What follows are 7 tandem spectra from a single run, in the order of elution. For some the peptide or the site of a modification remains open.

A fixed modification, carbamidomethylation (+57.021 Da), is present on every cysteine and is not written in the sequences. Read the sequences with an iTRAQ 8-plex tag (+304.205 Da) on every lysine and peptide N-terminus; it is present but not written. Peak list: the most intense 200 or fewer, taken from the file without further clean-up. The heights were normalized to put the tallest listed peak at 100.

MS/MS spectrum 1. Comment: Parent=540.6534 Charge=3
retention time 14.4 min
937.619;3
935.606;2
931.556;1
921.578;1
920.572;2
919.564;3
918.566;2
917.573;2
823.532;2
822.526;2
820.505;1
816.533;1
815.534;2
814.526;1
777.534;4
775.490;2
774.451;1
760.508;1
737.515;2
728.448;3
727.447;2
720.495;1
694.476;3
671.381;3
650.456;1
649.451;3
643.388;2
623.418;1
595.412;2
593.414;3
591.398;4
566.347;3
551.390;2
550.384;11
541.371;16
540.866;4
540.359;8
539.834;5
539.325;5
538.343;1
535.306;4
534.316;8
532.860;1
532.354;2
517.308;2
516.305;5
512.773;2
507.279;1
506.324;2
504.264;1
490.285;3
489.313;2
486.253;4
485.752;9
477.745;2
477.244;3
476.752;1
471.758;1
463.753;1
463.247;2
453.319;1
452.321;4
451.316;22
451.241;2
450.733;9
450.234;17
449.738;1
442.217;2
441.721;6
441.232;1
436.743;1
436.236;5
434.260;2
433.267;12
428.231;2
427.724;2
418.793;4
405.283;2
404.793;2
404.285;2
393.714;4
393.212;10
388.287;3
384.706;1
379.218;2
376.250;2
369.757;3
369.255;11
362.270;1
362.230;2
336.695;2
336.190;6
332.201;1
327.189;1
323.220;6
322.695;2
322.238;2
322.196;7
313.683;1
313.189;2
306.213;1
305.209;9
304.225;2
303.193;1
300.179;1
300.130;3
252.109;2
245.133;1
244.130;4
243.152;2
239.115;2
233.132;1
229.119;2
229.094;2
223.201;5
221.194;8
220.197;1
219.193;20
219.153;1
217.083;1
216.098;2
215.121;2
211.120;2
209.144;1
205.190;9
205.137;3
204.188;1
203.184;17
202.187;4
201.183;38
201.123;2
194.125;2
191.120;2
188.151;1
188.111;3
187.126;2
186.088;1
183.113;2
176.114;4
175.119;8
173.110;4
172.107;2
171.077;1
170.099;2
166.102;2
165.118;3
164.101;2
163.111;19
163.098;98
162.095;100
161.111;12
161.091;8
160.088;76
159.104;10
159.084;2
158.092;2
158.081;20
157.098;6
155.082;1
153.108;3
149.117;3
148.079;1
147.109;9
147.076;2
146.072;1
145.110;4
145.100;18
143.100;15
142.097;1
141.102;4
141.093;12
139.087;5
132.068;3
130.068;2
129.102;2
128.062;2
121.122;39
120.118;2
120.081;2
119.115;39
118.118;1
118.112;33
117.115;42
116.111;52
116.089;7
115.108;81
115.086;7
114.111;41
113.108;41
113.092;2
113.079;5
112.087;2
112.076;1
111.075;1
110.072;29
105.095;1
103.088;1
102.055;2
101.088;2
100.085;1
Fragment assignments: 451.32 [y1], 550.38 [y2], 649.45 [y3], 720.50 [y4], 433.27 [b1], 534.32 [b2], 671.38 [b3], 336.19 [b3++], 393.21 [b4++], 450.23 [b5++], 485.75 [b6++], 516.31 [b2-H2O], 327.19 [b3-H2O++], 441.23 [b5-H2O++], 441.72 [b5-NH3++], 506.32 [a2], 110.07 [imm H], 305.21 [intact tag], 113.11 [reporter ion], 114.11 [reporter ion], 115.11 [reporter ion], 116.11 [reporter ion], 117.12 [reporter ion], 118.11 [reporter ion], 118.12 [reporter ion], 119.12 [reporter ion], 120.12 [reporter ion], 121.12 [reporter ion], 111.08 [imm H M+1], 306.21 [intact tag M+1], 336.70 [b3++ M+1], 393.71 [b4++ M+1], 450.73 [b5++ M+1], 452.32 [y1 M+1], 486.25 [b6++ M+1], 517.31 [b2-H2O M+1], 551.39 [y2 M+1], 650.46 [y3 M+1]
Shortlist: {"QTHNNAVVK isolated at M+1": 0.99}
Molecular formula: C56[13C]14H119N21[15N]2O20 | Observed mass: 1618.938 Da (M+1 peak)

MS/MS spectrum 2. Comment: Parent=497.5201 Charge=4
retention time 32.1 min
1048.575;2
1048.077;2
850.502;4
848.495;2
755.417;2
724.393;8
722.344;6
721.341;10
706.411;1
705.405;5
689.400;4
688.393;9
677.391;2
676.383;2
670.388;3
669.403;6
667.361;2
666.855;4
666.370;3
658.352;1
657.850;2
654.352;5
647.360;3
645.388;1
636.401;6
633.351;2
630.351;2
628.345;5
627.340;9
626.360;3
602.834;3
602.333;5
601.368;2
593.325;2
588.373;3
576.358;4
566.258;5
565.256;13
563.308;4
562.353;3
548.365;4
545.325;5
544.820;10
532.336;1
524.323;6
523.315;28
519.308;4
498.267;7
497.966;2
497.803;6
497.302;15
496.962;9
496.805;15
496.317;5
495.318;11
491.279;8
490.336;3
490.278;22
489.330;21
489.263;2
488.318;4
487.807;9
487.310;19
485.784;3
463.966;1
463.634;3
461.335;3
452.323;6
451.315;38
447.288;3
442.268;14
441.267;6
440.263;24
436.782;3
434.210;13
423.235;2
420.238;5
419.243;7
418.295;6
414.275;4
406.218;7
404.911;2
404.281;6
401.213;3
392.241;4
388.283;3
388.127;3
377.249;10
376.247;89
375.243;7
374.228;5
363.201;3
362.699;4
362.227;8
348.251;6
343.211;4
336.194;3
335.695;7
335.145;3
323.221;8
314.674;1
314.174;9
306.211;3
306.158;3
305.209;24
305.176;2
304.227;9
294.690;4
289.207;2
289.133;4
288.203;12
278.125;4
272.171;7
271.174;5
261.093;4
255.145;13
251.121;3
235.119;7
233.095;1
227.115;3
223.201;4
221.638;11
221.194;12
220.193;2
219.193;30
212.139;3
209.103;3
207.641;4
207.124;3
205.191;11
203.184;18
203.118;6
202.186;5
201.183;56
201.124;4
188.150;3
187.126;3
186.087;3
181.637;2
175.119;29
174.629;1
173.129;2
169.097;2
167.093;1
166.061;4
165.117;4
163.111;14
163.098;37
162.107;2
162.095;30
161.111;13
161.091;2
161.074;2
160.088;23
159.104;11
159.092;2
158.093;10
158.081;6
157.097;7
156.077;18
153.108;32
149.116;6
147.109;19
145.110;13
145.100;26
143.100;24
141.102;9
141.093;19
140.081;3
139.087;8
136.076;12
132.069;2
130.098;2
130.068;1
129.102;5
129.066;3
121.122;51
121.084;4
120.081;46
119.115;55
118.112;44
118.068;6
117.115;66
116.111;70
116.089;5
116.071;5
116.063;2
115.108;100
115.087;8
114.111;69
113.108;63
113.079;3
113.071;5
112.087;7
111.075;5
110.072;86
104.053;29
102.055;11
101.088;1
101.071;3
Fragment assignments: 175.12 [y1], 272.17 [y2], 343.21 [y3], 440.26 [y4], 436.78 [y5++], 487.31 [y6++], 544.82 [y7++], 602.33 [y8++], 666.86 [y9++], 376.25 [b1], 523.32 [b2], 654.35 [b3], 158.09 [y1-NH3], 255.15 [y2-NH3], 423.24 [y4-NH3], 593.33 [y8-H2O++], 657.85 [y9-H2O++], 348.25 [a1], 495.32 [a2], 626.36 [a3], 102.06 [imm E], 104.05 [imm M], 112.09 [imm R-NH3], 113.11 [reporter ion], 114.11 [reporter ion], 115.11 [reporter ion], 116.11 [reporter ion], 117.12 [reporter ion], 118.11 [reporter ion], 119.12 [reporter ion], 121.12 [reporter ion], 377.25 [b1 M+1], 441.27 [y4 M+1], 487.81 [y6++ M+1], 496.32 [a2 M+1], 524.32 [b2 M+1], 545.33 [y7++ M+1], 602.83 [y8++ M+1], 658.35 [y9-H2O++ M+1], 667.36 [y9++ M+1]
Shortlist: {"AFMEDN[Deamidated]TKPAPR isolated at M+1": 0.90}
Molecular formula: C73[13C]14H140N22[15N]2O26S | Observed mass: 1986.051 Da (M+1 peak)

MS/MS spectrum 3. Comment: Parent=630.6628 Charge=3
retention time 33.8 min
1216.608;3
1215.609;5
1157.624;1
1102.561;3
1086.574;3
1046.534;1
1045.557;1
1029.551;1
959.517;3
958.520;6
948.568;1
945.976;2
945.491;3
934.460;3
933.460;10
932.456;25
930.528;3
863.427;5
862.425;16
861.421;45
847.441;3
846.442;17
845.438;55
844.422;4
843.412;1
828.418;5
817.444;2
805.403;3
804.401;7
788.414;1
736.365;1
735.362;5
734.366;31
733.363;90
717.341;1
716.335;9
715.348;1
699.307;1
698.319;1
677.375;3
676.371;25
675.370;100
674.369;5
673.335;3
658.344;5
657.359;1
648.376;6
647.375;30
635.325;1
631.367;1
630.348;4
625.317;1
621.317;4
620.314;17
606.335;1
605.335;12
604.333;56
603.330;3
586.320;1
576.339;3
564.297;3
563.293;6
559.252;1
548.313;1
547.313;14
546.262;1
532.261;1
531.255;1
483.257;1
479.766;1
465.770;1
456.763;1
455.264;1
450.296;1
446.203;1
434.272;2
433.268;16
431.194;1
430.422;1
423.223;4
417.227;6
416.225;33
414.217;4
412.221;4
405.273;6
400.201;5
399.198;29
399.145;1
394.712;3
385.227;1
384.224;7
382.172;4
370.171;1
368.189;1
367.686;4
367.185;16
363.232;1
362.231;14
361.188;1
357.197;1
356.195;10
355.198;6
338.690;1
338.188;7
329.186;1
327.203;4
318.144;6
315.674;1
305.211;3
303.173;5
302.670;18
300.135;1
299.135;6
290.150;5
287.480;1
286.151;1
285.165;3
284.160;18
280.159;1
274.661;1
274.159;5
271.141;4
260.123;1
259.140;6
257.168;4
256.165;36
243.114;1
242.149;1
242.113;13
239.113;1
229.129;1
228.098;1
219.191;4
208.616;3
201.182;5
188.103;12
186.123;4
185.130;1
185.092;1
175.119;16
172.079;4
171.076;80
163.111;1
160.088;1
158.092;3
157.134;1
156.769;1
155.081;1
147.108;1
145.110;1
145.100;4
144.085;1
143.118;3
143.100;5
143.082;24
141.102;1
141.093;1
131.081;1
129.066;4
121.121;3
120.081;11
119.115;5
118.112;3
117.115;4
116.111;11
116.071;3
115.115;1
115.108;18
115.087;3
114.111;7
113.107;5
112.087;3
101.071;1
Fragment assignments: 175.12 [y1], 416.23 [y4], 208.62 [y4++], 563.29 [y5], 620.31 [y6], 733.36 [y7], 367.19 [y7++], 804.40 [y8], 861.42 [y9], 932.46 [y10], 1102.56 [y12], 1215.61 [y13], 362.23 [b1], 433.27 [b2], 547.31 [b3], 604.33 [b4], 675.37 [b5], 788.41 [b6], 845.44 [b7], 958.52 [b8], 1029.55 [b9], 1086.57 [b10], 1157.62 [b11], 158.09 [y1-NH3], 229.13 [y2-NH3], 285.17 [y3-H2O], 286.15 [y3-NH3], 399.20 [y4-NH3], 546.26 [y5-NH3], 716.34 [y7-NH3], 586.32 [b4-H2O], 657.36 [b5-H2O], 658.34 [b5-NH3], 828.42 [b7-NH3], 405.27 [a2], 576.34 [a4], 647.38 [a5], 817.44 [a7], 930.53 [a8], 945.49 [prec++], 101.07 [internal-GA-CO], 129.07 [internal-GA], 143.08 [internal-P[Oxidation]G-CO], 157.13 [internal-IA-CO], 171.08 [internal-P[Oxidation]G], 185.09 [internal-AP[Oxidation]], 185.13 [internal-IA], 242.11 [internal-GAP[Oxidation]], 242.15 [internal-GIA], 284.16 [internal-P[Oxidation]GI], 299.14 [internal-GAP[Oxidation]G], 318.14 [internal-P[Oxidation]GF], 355.20 [internal-AP[Oxidation]GI], 412.22 [internal-P[Oxidation]GIAG], 431.19 [internal-P[Oxidation]GFP[Oxidation]], 483.26 [internal-P[Oxidation]GIAGA], 559.25 [internal-P[Oxidation]GFP[Oxidation]GA], 112.09 [imm R-NH3], 305.21 [intact tag], 113.11 [reporter ion], 114.11 [reporter ion], 115.11 [reporter ion], 115.12 [reporter ion], 116.11 [reporter ion], 117.12 [reporter ion], 118.11 [reporter ion], 119.12 [reporter ion], 121.12 [reporter ion], 144.09 [internal-P[Oxidation]G-CO M+1], 172.08 [internal-P[Oxidation]G M+1], 243.11 [internal-GAP[Oxidation] M+1], 300.14 [internal-GAP[Oxidation]G M+1], 363.23 [b1 M+1], 367.69 [y7++ M+1], 368.19 [y7++ M+2], 400.20 [y4-NH3 M+1], 417.23 [y4 M+1], 434.27 [b2 M+1], 548.31 [b3 M+1], 564.30 [y5 M+1], 605.34 [b4 M+1], 606.34 [b4 M+2], 621.32 [y6 M+1], 648.38 [a5 M+1], 676.37 [b5 M+1], 677.38 [b5 M+2], 717.34 [y7-NH3 M+1], 734.37 [y7 M+1], 805.40 [y8 M+1], 846.44 [b7 M+1], 847.44 [b7 M+2], 862.43 [y9 M+1], 863.43 [y9 M+2], 933.46 [y10 M+1], 934.46 [y10 M+2], 959.52 [b8 M+1], 1216.61 [y13 M+1]
Shortlist: {"GANGAP[Oxidation]GIAGAP[Oxidation]GFP[Oxidation]GAR": 0.75}
Observed mass: 1888.967 Da

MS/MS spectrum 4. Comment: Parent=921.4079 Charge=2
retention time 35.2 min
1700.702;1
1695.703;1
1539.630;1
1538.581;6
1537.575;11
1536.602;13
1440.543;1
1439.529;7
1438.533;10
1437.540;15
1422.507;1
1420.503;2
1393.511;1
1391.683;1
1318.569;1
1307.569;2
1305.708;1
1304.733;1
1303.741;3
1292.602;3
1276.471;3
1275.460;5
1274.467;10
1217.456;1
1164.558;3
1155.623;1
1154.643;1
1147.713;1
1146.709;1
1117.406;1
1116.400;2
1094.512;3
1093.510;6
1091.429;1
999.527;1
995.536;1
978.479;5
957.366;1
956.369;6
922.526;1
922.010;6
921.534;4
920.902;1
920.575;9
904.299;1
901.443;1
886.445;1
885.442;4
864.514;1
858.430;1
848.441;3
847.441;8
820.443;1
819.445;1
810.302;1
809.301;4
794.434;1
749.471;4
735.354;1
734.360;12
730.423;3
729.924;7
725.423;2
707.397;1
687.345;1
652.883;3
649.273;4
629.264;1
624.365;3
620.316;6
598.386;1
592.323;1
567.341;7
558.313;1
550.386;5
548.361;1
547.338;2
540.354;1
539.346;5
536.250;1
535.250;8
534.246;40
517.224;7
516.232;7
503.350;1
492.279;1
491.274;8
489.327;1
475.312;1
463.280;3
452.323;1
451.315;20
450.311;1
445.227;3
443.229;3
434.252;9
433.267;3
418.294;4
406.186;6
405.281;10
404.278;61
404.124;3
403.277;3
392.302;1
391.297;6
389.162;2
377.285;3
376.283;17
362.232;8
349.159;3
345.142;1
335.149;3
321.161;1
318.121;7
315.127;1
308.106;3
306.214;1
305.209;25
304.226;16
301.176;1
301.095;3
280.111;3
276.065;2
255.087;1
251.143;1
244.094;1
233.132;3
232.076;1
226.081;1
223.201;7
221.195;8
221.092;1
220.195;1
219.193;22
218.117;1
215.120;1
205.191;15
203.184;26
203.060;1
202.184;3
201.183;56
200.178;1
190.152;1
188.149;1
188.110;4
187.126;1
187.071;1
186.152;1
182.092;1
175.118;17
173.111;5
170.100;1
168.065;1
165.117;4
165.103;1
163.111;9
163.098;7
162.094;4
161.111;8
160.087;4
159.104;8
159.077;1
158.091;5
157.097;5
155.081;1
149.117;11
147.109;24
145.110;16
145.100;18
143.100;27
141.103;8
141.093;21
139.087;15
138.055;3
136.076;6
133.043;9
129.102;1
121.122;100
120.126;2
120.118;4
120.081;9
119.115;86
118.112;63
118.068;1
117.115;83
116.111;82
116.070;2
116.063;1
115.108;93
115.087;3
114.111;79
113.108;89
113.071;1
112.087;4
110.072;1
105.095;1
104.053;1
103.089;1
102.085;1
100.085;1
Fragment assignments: 175.12 [y1], 335.15 [y2], 406.19 [y3], 534.25 [y4], 649.27 [y5], 809.30 [y6], 956.37 [y7], 1116.40 [y8], 1217.46 [y9], 1274.47 [y10], 1437.54 [y11], 404.28 [b1], 567.34 [b2], 624.37 [b3], 885.44 [b5], 1307.57 [b8], 158.09 [y1-NH3], 318.12 [y2-NH3], 389.16 [y3-NH3], 516.23 [y4-H2O], 1420.50 [y11-NH3], 707.40 [b4-H2O], 376.28 [a1], 539.35 [a2], 920.90 [prec++], 315.13 [internal-DQA], 404.12 [internal-CDQ], 112.09 [imm R-NH3], 133.04 [imm C(cam)], 136.08 [imm Y], 305.21 [intact tag], 113.11 [reporter ion], 114.11 [reporter ion], 115.11 [reporter ion], 116.11 [reporter ion], 117.12 [reporter ion], 118.11 [reporter ion], 119.12 [reporter ion], 120.12 [reporter ion], 121.12 [reporter ion], 306.21 [intact tag M+1], 377.29 [a1 M+1], 405.28 [b1 M+1], 535.25 [y4 M+1], 536.25 [y4 M+2], 540.35 [a2 M+1], 810.30 [y6 M+1], 886.45 [b5 M+1], 957.37 [y7 M+1], 1117.41 [y8 M+1], 1275.46 [y10 M+1], 1276.47 [y10 M+2], 1438.53 [y11 M+1], 1439.53 [y11 M+2], 1440.54 [y11 M+3]
Shortlist: {"VYGTCFCDQACR isolated at M+1": 0.99}
Molecular formula: C69[13C]7H117N22[15N]O24S3 | Observed mass: 1840.801 Da (M+1 peak)

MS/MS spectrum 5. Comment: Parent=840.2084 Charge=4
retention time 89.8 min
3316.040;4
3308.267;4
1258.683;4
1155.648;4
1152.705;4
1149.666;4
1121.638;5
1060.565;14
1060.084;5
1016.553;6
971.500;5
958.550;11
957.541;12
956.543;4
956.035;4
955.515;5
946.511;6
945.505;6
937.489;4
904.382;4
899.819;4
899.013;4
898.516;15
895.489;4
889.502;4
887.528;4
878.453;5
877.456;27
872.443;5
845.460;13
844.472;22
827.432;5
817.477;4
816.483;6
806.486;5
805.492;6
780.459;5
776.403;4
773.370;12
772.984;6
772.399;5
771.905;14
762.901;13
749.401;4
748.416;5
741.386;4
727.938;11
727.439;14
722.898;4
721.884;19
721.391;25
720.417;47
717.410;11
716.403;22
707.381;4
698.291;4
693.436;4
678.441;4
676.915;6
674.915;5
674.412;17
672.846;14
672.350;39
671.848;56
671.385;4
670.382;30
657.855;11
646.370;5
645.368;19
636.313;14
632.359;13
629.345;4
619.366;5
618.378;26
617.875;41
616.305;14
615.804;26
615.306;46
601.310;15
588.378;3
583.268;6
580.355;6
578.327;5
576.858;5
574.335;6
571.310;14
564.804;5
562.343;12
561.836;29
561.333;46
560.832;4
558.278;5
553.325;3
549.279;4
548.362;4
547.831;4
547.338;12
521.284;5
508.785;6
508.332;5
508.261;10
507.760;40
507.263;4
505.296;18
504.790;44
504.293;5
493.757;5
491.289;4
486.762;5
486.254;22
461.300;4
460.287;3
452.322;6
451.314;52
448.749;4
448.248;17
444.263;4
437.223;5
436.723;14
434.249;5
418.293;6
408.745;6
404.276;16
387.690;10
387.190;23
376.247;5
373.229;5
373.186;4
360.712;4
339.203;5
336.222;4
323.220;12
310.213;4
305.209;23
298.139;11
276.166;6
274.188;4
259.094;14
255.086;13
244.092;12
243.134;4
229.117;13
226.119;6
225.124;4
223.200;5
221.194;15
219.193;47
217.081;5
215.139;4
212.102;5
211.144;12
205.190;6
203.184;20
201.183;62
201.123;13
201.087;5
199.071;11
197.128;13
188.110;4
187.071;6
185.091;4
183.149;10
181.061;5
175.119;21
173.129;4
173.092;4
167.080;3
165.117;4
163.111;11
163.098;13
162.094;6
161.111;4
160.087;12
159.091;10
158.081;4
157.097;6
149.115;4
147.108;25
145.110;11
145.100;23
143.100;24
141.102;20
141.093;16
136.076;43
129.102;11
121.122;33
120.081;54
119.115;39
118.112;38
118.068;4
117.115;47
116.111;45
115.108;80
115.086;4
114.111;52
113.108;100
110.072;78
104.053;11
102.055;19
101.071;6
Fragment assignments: 175.12 [y1], 276.17 [y2], 460.29 [y4], 574.34 [y5], 645.37 [y6], 716.40 [y7], 844.47 [y8], 957.54 [y9], 434.25 [b1], 571.31 [b2], 670.38 [b3], 895.49 [b5], 448.25 [b5++], 504.79 [b6++], 561.33 [b7++], 617.88 [b8++], 674.41 [b9++], 827.43 [y8-NH3], 339.20 [internal-PQL], 101.07 [imm Q], 102.06 [imm E], 110.07 [imm H], 136.08 [imm Y], 113.11 [reporter ion], 114.11 [reporter ion], 115.11 [reporter ion], 116.11 [reporter ion], 117.12 [reporter ion], 118.11 [reporter ion], 119.12 [reporter ion], 121.12 [reporter ion], 448.75 [b5++ M+1], 505.30 [b6++ M+1], 561.84 [b7++ M+1], 562.34 [b7++ M+2], 618.38 [b8++ M+1], 646.37 [y6 M+1], 671.39 [b3 M+1], 674.92 [b9++ M+1], 717.41 [y7 M+1], 958.55 [y9 M+1]
Shortlist: {"EHVPQLLLLLTAGQSEDSYLQAANALTR isolated at M+2": 0.95}
Molecular formula: C141[13C]7H243N40[15N]O47 | Observed mass: 3356.804 Da (M+2 peak)

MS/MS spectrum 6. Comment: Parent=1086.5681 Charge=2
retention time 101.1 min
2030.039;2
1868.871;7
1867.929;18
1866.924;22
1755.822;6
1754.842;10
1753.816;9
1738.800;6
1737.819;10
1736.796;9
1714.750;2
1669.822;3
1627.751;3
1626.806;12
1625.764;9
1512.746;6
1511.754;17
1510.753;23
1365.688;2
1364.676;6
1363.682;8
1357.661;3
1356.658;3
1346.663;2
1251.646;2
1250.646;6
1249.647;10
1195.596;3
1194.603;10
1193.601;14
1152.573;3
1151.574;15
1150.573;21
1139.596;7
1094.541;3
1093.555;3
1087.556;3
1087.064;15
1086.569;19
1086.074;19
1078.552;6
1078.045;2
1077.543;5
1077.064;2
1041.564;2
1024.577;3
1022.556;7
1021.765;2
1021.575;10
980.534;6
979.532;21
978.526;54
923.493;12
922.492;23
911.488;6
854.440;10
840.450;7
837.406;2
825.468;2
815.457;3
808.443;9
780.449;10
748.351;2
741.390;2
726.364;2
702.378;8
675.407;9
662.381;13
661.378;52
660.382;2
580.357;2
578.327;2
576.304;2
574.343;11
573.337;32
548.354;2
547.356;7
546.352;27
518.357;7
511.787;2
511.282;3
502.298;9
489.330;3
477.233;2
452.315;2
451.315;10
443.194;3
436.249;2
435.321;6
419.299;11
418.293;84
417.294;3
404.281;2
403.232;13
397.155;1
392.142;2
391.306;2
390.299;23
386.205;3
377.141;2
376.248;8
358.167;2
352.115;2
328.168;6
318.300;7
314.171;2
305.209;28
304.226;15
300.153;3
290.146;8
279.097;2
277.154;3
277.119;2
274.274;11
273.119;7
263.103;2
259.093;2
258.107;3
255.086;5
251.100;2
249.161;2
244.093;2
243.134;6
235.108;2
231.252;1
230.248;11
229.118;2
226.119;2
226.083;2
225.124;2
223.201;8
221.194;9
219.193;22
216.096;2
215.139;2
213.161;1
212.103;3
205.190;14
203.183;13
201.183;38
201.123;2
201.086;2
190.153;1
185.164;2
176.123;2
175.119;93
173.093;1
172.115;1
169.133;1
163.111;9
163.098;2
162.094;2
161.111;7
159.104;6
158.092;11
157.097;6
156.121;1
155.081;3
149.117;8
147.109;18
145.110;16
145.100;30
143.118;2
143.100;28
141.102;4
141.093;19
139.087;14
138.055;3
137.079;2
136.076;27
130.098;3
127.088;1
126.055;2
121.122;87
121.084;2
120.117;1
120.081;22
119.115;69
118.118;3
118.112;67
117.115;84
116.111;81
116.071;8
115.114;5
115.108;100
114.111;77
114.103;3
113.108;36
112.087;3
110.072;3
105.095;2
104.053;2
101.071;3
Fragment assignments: 175.12 [y1], 290.15 [y2], 403.23 [y3], 502.30 [y4], 573.34 [y5], 702.38 [y6], 815.46 [y7], 978.53 [y8], 1093.56 [y9], 1150.57 [y10], 1249.65 [y11], 1363.68 [y12], 1510.75 [y13], 1625.76 [y14], 1753.82 [y15], 418.29 [b1], 546.35 [b2], 661.38 [b3], 808.44 [b4], 922.49 [b5], 1021.58 [b6], 1193.60 [b8], 1356.66 [b9], 1669.82 [b12], 158.09 [y1-NH3], 273.12 [y2-NH3], 386.21 [y3-NH3], 1346.66 [y12-NH3], 1736.80 [y15-NH3], 390.30 [a1], 518.36 [a2], 780.45 [a4], 1077.06 [prec-H2O++], 1077.54 [prec-NH3++], 157.10 [internal-VG], 173.09 [internal-EA-CO], 185.16 [internal-VL-CO], 201.09 [internal-EA], 201.12 [internal-LD-CO], 213.16 [internal-VL], 215.14 [internal-IE-CO], 216.10 [internal-QD-CO], 225.12 [internal-IE-H2O], 229.12 [internal-LD], 235.11 [internal-DF-CO], 243.13 [internal-IE], 244.09 [internal-QD], 249.16 [internal-YI-CO], 251.10 [internal-DY-CO], 263.10 [internal-DF], 277.15 [internal-YI], 279.10 [internal-DY], 300.15 [internal-EAV], 314.17 [internal-IEA], 477.23 [internal-YIEA], 101.07 [imm Q], 112.09 [imm R-NH3], 136.08 [imm Y], 113.11 [reporter ion], 114.10 [reporter ion], 114.11 [reporter ion], 115.11 [reporter ion], 115.11 [reporter ion], 116.11 [reporter ion], 117.12 [reporter ion], 118.11 [reporter ion], 118.12 [reporter ion], 119.12 [reporter ion], 120.12 [reporter ion], 121.12 [reporter ion], 137.08 [imm Y M+1], 176.12 [y1 M+1], 419.30 [b1 M+1], 547.36 [b2 M+1], 574.34 [y5 M+1], 662.38 [b3 M+1], 923.49 [b5 M+1], 979.53 [y8 M+1], 980.53 [y8 M+2], 1078.05 [prec-NH3++ M+1], 1078.55 [prec-NH3++ M+2], 1151.57 [y10 M+1], 1152.57 [y10 M+2], 1194.60 [b8 M+1], 1250.65 [y11 M+1], 1251.65 [y11 M+2], 1357.66 [b9 M+1], 1364.68 [y12 M+1], 1365.69 [y12 M+2], 1511.75 [y13 M+1], 1512.75 [y13 M+2]
Shortlist: {"LQDFNVGDYIEAVLDR isolated at M+1": 0.99}
Molecular formula: C90[13C]7H151N24[15N]O31 | Observed mass: 2171.122 Da (M+1 peak)

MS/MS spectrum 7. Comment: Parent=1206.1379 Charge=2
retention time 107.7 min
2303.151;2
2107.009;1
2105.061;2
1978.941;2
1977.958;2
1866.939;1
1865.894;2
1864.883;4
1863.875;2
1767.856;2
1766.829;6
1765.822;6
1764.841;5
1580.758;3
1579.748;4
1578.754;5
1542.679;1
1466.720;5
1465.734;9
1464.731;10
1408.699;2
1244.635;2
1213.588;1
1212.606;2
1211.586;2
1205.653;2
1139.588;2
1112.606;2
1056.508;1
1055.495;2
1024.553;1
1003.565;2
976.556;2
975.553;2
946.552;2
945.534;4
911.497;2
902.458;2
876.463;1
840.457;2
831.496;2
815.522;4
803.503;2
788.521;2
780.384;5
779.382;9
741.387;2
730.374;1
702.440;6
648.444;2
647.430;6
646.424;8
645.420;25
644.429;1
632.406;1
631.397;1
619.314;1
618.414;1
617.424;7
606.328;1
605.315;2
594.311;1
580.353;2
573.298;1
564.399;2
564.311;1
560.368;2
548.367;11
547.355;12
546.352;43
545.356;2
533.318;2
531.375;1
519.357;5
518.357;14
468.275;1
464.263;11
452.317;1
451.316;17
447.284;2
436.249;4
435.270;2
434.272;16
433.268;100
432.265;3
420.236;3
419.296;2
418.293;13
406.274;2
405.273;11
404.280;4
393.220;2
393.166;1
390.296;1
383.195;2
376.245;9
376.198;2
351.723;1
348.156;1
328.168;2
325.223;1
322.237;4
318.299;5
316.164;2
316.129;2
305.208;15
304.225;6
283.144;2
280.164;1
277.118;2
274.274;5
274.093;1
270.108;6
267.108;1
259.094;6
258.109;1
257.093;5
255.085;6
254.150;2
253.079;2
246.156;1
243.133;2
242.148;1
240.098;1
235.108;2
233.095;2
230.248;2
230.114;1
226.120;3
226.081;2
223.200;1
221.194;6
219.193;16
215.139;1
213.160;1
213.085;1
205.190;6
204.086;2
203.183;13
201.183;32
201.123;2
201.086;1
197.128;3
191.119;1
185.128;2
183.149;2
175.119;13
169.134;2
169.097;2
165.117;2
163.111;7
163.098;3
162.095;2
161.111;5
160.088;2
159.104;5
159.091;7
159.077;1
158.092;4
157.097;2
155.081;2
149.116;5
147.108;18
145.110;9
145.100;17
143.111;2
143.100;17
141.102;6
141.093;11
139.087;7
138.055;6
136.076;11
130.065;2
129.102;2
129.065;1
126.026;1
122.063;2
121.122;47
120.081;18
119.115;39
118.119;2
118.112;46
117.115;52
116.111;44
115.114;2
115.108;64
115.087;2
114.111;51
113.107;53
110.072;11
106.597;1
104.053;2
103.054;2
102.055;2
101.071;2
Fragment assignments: 175.12 [y1], 246.16 [y2], 393.22 [y3], 464.26 [y4], 779.38 [y6], 1055.50 [y8], 1211.59 [y10], 1464.73 [y13], 1578.75 [y14], 1764.84 [y15], 1863.88 [y16], 433.27 [b1], 546.35 [b2], 645.42 [b3], 831.50 [b4], 945.53 [b5], 158.09 [y1-NH3], 376.20 [y3-NH3], 405.27 [a1], 518.36 [a2], 617.42 [a3], 803.50 [a4], 254.15 [internal-GPV], 348.16 [internal-EAF], 101.07 [imm Q], 102.06 [imm E], 159.09 [imm W], 305.21 [intact tag], 113.11 [reporter ion], 114.11 [reporter ion], 115.11 [reporter ion], 115.11 [reporter ion], 116.11 [reporter ion], 117.12 [reporter ion], 118.11 [reporter ion], 118.12 [reporter ion], 119.12 [reporter ion], 121.12 [reporter ion], 406.27 [a1 M+1], 434.27 [b1 M+1], 519.36 [a2 M+1], 547.36 [b2 M+1], 646.42 [b3 M+1], 647.43 [b3 M+2], 780.38 [y6 M+1], 1465.73 [y13 M+1], 1579.75 [y14 M+1], 1580.76 [y14 M+2], 1864.88 [y16 M+1], 1865.89 [y16 M+2]
Shortlist: {"QIVWNGPVGVFEWEAFAR isolated at M+2": 0.99}
Molecular formula: C108[13C]7H165N28[15N]O28 | Observed mass: 2410.261 Da (M+2 peak)

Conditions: Taxonomy: Homo sapiens. Digested with trypsin. Data acquired on Q Exactive.